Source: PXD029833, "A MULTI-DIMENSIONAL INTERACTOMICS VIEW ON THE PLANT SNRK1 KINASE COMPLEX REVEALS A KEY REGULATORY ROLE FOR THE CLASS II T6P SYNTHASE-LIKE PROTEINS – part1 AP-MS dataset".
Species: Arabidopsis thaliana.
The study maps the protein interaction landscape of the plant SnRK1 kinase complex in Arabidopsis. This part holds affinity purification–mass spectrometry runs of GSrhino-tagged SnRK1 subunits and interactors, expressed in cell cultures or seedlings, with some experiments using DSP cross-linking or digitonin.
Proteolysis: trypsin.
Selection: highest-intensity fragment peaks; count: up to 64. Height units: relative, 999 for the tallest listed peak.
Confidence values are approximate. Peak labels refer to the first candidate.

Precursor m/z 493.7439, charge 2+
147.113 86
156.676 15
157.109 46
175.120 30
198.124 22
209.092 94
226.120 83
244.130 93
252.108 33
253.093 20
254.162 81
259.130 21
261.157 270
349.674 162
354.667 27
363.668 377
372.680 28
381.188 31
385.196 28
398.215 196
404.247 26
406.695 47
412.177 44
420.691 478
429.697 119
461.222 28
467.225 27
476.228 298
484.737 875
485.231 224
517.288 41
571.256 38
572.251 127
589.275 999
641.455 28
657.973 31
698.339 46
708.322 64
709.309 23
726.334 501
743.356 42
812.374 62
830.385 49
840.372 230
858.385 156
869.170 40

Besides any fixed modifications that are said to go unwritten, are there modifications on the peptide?
No, there is none to report.

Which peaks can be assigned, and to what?
y1 +K 147.113 | y2 +N 261.157 | y3 +H 398.215 | y7 830.385 | b2 +RP 254.162 | b5 +GYD 589.275 | b6 +H 726.334 | b6^2 363.668 | b7 +N 840.372 | b7^2 420.691 | y2-NH3 244.130 | y3-NH3 381.188 | y7-H2O 812.374 | b5-NH3 572.251 | b6-H2O 708.322 | b6-NH3 709.309 | b6-H2O^2 354.667 | b7-NH3^2 412.177 | a6 698.339 | parent-H2O^2 484.737 | parent-NH3^2 485.231 | int(HN) 252.108 | int(DH) 253.093

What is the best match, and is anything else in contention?
RPGYDHNK [0.99]

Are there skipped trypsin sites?
No missed sites.

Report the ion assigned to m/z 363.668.
The ion at m/z 363.668 is b6^2, corresponding to the first 6 residues (RPGYDH), charge 2+.

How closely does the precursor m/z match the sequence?
+0.3 ppm, based on a calculated m/z of 493.7438.

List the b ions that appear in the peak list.
b2, b5, b6 and b7.